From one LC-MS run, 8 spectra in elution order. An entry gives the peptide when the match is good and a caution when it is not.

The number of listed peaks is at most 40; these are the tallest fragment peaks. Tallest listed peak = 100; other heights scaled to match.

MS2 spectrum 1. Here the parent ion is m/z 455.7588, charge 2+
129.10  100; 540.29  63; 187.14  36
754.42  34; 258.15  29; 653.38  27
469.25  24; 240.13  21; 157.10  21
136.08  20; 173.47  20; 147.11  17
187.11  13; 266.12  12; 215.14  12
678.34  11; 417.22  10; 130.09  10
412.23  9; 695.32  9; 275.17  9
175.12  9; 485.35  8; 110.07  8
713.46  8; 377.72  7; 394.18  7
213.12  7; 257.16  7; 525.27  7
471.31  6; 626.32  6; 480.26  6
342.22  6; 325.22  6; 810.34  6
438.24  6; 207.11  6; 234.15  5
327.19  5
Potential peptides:
#1 GVTLAGHQK [99%]
Mods: none; Precursor mass error: -0.2 ppm; Share of listed intensity explained: 73%; Residues whose order the peaks leave open: G1-V2
Marked peaks: imm(H) (110.07), a2 (129.10), y1-NH3 (130.09), y1 (147.11), b2 (157.10), int. TL-CO (187.14), int. TL (215.14), b3-H2O (240.13), y2-H2O (257.16), b3 (258.15), int. HQ (266.12), y2 (275.17), y6++ (327.19), y7++ (377.72), int. AGHQ (394.18), y3 (412.23), y4 (469.25), y5 (540.29), y6 (653.38), y7 (754.42)

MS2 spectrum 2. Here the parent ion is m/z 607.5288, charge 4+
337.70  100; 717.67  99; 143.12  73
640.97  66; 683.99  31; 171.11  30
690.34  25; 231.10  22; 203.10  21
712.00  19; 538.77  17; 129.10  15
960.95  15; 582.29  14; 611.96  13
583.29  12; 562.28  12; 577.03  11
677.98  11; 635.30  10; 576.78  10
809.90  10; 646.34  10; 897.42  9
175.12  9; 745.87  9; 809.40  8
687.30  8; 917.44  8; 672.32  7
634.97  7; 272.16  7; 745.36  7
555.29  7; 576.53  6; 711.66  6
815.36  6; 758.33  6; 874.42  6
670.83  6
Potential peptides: unknown

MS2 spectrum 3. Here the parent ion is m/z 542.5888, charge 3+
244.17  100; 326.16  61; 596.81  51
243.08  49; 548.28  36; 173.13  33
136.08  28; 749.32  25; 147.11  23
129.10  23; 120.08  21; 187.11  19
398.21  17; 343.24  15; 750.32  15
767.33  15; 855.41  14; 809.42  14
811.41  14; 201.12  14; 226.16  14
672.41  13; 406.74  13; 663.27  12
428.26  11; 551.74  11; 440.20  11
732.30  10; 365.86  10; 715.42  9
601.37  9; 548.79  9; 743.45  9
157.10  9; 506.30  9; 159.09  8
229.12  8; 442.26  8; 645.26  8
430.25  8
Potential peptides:
#1 ESENAPGDGKGNK(cm)HK [20%]
#2 ESENAPGDGK(cm)GNKHK [20%]
Marked peaks, assuming the first: y1-H2O (129.10), y1 (147.11), y10++ (548.28), b13-NH3++ (663.27), y7-NH3 (809.42)

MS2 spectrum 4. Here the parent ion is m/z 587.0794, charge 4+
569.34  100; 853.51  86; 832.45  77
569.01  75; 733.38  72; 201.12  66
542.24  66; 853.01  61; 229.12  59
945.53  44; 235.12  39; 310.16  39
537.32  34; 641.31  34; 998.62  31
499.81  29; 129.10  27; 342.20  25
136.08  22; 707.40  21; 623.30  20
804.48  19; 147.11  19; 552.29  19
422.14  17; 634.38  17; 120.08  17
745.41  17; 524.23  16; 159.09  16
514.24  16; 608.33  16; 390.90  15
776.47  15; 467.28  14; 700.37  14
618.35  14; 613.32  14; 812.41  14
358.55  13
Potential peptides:
#1 HPSGYVPGK(bio)VVPLRPPPPPK [35%]
Marked peaks: y1-H2O (129.10), imm(Y) (136.08), y1 (147.11), b2 (235.12), y9++ (499.81), a5 (514.24), b5-H2O (524.23), b5 (542.24), y14+++ (569.01), y14+++ 13C (569.34), int. VPGK(bio) (608.33), a6 (613.32), b6-H2O (623.30), b6 (641.31), int. PGK(bio)VV (707.40), y13++ (804.48), y14++ (853.01), y14++ 13C (853.51), y9 (998.62)

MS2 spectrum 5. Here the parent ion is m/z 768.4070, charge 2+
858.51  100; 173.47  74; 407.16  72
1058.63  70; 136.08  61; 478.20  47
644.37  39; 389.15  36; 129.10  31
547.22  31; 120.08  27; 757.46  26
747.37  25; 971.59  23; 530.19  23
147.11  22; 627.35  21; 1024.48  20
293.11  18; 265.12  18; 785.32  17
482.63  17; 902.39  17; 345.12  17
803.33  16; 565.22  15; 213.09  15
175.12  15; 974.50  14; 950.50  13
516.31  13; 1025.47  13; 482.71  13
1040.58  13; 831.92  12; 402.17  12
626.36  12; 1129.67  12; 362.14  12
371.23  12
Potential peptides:
#1 (fo)-TYNASITLQQQLK [85%]
Mods: formylation on the N-terminus; Precursor mass error: +0.2 ppm; Share of listed intensity explained: 63%; Protein match: DNA topoisomerase 1 (TOP1, P11387); Residues whose order the peaks leave open: T1-Y2, Q10-L12
Marked peaks: y1-H2O (129.10), imm(Y) (136.08), y1 (147.11), a2 (265.12), b2 (293.11), y3-NH3 (371.23), b3-H2O (389.15), b3 (407.16), b4 (478.20), y4 (516.31), b5-H2O (547.22), b5 (565.22), y5-NH3 (627.35), y5 (644.37), y6 (757.46), y7 (858.51), y8 (971.59), y9 (1058.63), y10 (1129.67)

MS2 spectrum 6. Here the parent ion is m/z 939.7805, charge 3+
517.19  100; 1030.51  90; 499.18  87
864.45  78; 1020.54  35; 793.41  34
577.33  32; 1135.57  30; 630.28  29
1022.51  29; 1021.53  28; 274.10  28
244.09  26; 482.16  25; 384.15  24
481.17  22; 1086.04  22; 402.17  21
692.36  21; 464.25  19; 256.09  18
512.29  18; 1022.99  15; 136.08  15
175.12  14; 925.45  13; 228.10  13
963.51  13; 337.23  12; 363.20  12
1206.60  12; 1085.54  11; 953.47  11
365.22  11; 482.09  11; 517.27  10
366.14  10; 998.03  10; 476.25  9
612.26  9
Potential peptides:
#1 (fo)-SGTQDIQPGPLFNNNADGVATDITSTR [85%]
Mods: formylation on the N-terminus; Precursor mass error: -0.6 ppm; Share of listed intensity explained: 78%; Protein match: Zinc finger CCCH-type antiviral protein 1 (ZC3HAV1, Q7Z2W4); Residues whose order the peaks leave open: S1-T3, P8-G9, P10-N15, S25-T26
Marked peaks: y1 (175.12), int. QD (244.09), b3-H2O (256.09), b3 (274.10), y3 (363.20), int. PGPL (365.22), b4-H2O (384.15), b4 (402.17), y4 (464.25), b5-H2O (499.18), int. PGPLF (512.29), b5 (517.19), y5 (577.33), b6-H2O (612.26), b6 (630.28), y6 (692.36), y7 (793.41), y8 (864.45), y18++ (953.47), y9 (963.51), y10 (1020.54), y20++ (1030.51), y21-H2O++ (1085.54), y21-NH3++ (1086.04), y11 (1135.57), y12 (1206.60)

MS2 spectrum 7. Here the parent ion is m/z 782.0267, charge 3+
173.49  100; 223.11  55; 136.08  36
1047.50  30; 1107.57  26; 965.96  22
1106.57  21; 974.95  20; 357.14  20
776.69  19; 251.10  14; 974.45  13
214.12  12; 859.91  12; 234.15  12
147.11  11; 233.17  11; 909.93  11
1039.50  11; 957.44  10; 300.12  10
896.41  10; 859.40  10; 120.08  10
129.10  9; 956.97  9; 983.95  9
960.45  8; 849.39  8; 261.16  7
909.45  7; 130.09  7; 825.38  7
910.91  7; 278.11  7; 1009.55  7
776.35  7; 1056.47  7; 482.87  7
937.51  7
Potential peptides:
#1 SYYNVVLQNILETENEYSK, carrying a calcium ion in place of two protons (+37.947 Da) at an undetermined site [35%]
Marked peaks: y1-H2O (129.10), y1-NH3 (130.09), imm(Y) (136.08), y1 (147.11), a2 (223.11), y2 (234.15), b2 (251.10), precursor-NH3+++ (776.35), y14++ (859.40), y14++ 13C (859.91), y16-NH3++ (957.44), y16++ (965.96), y17++ (1047.50)

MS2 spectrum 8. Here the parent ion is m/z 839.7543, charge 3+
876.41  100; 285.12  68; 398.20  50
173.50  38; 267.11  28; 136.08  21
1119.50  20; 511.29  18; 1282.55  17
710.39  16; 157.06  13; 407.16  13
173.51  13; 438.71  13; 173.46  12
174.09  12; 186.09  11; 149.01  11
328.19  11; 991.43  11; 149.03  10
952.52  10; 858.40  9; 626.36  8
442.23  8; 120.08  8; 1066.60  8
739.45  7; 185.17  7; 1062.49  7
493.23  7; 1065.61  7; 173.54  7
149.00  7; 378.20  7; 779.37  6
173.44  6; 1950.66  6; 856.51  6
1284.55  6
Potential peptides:
#1 (fo)-AGQILQAELLAVYGADPGTQDSSGK [90%]
Mods: formylation on the N-terminus; Precursor mass error: +0.6 ppm; Share of listed intensity explained: 73%; Protein match: ARF GTPase-activating protein GIT2 (GIT2, Q14161); Residues whose order the peaks leave open: A1-G2, Q6-A7, E8-L9, A11-V12, G18-Q20, S22-K25
Marked peaks: imm(Y) (136.08), b2 (157.06), int. GQ (186.09), b3-H2O (267.11), b3 (285.12), y4 (378.20), b4 (398.20), int. YGAD (407.16), y9++ (438.71), int. LQAE (442.23), y5 (493.23), b5 (511.29), b7 (710.39), y8 (779.37), y9-H2O (858.40), y9 (876.41), b9 (952.52), y10 (991.43), y11 (1062.49), b10 (1065.61), b10 13C (1066.60), y12 (1119.50), y13 (1282.55)

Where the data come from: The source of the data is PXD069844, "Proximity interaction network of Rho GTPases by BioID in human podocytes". Organism of origin: Homo sapiens. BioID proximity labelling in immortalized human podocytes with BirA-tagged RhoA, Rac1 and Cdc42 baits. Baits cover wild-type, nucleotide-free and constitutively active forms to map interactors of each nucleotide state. Experimental condition: material: immortalized podocytes, streptavidin pulldown; treatment: BioID bait Rac1; genotype: nucleotide-free mutant. Enzymatic digestion was performed using trypsin. Source instrument: Orbitrap Fusion.